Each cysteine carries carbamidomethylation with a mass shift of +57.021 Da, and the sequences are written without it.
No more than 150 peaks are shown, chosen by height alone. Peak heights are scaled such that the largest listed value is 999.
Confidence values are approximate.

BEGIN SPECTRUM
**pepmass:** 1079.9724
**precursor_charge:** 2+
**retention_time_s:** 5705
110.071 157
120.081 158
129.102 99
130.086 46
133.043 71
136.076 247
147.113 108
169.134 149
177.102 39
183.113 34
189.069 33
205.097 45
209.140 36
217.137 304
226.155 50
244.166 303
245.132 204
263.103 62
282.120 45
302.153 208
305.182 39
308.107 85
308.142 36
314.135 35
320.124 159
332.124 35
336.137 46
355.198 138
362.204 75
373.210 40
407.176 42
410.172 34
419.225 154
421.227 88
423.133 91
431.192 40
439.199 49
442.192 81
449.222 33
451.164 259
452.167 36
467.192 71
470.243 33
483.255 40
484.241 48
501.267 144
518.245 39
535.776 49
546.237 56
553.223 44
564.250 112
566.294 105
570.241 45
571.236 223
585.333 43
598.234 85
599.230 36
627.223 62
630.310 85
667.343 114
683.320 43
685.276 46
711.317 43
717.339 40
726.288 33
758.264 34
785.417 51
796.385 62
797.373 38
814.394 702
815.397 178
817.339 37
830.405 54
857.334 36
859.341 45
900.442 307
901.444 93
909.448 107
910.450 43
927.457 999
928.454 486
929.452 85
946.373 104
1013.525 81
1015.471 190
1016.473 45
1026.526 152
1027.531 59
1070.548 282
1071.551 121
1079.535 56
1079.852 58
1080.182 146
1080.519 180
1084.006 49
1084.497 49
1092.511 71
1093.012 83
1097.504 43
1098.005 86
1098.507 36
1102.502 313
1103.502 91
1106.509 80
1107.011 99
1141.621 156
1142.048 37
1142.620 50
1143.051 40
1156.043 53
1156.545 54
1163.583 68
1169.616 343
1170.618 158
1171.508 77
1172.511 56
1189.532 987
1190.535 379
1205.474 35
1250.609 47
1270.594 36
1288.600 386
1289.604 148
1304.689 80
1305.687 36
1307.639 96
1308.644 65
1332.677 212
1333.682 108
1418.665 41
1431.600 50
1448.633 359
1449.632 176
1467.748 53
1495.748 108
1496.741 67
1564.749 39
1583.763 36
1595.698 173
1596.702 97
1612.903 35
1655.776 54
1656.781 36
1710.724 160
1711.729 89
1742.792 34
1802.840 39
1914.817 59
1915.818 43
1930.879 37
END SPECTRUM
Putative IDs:
#1 IMGFDFCVSSSNPSEQEPK 99%
Mods: only the fixed ones | Molecular formula: C92H139N23O33S2 | Calculated monoisotopic mass: 2157.9347 Da | Mass error: -2.1 ppm | Backbone bonds with an ion: 16 of 18 | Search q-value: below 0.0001 | Protein match: SCY1-like protein 2 (Scyl2, Q8CFE4) | Protein positions: 194-212 | Order taken from the database: I1-M2, S11-N12
Explained peaks: immonium F = 120.081, y1-H2O = 129.102, y1-NH3 = 130.086, immonium C(cam) = 133.043, y1 = 147.113, internal GF-CO = 177.102, internal MG = 189.069, internal GF = 205.097, a2 = 217.137, y2-H2O = 226.155, y2 = 244.166, b2 = 245.132, internal FD = 263.103, b3 = 302.153, internal FC = 308.107, internal PSE = 314.135, internal GFD = 320.124, internal MGF = 336.137, y3-H2O = 355.198, y3 = 373.210, internal FCV = 407.176, internal FDF = 410.172, a4 = 421.227, internal DFC = 423.133, internal PSEQ = 442.192, b4 = 449.222, internal MGFD = 451.164, internal MGFD 13C = 452.167, internal GFDF = 467.192, y4-H2O = 483.255, y4-NH3 = 484.241, y4 = 501.267, b5-H2O = 546.237, b5 = 564.250, internal PSEQE = 571.236, y5 = 630.310, a6 = 683.320, b6 = 711.317, y6 = 717.339, y7-H2O = 796.385, y7-NH3 = 797.373, y7 = 814.394, y7 13C = 815.397, y9 = 1015.471, y9 13C = 1016.473, y10 = 1102.502, y10 13C = 1103.502, y11 = 1189.532, y11 13C = 1190.535, y12-H2O = 1270.594, y12 = 1288.600, y12 13C = 1289.604, y13-NH3 = 1431.600, y13 = 1448.633, y13 13C = 1449.632, y14 = 1595.698, y14 13C = 1596.702, y15 = 1710.724, y15 13C = 1711.729, y17 = 1914.817, y17 13C = 1915.818
Probable co-eluting peptide: ISRVEAEDLGVYYCFQGSHVPYTFGGGTK, 3+, precursor 1079.85. Ions: y3 = 305.182, y4 = 362.204, y5 = 419.225, y6 = 566.294, b5 = 585.333, y7 = 667.343, b7 = 785.417, y8 = 830.405, b8 = 900.442, y9 = 927.457, b9 = 1013.525, y10 = 1026.526, b10 = 1070.548, y11 = 1163.583, b11 = 1169.616, y12 = 1250.609, y13 = 1307.639, b12 = 1332.677, b13 = 1495.748, b14 = 1655.776, y16 = 1742.792, b15 = 1802.840

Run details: The biological source of the sample is Mus musculus. The sample: strain: Min6; material: pancreatic beta cell line cells; treatment: anti-Flag pull-down; extract: Flag immunoprecipitation eluate. Peptides were produced with trypsin as the protease. Instrument: Orbitrap Fusion Lumos; fragmentation: HCD.